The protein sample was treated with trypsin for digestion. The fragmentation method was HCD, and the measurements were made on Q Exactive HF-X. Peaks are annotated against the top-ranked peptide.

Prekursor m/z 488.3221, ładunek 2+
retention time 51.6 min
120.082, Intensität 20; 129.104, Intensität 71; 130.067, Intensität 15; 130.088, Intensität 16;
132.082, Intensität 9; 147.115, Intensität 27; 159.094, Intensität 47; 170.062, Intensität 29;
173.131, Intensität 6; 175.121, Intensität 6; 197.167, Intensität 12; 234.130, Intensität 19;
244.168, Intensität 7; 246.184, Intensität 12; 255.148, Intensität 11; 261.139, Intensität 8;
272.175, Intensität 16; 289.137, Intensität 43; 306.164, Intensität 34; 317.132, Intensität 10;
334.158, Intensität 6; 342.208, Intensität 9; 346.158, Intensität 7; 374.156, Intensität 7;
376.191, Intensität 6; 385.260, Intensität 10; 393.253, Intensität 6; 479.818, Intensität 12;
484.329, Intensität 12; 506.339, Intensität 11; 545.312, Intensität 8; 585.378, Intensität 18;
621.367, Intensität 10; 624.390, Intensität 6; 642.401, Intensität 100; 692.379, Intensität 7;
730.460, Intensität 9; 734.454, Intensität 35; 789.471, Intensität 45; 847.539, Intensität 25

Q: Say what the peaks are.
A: {"120.082": "immonium F", "129.104": "y1-H2O+", "130.088": "y1-NH3+", "147.115": "y1+", "246.184": "y2+", "342.208": "LID internal", "376.191": "DLF internal", "393.253": "y3+", "506.339": "y4+", "621.367": "y5+", "730.460": "b6+", "734.454": "y6+", "847.539": "y7+"}

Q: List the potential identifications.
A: KLIDLFVK
Match probability: 99%

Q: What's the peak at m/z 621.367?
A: m/z 621.367: y5+, the last 5 residues (DLFVK), charge 1+.

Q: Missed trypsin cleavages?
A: After K1; 1 in total.

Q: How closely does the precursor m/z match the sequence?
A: Calc. m/z 488.3155, error +13.5 ppm.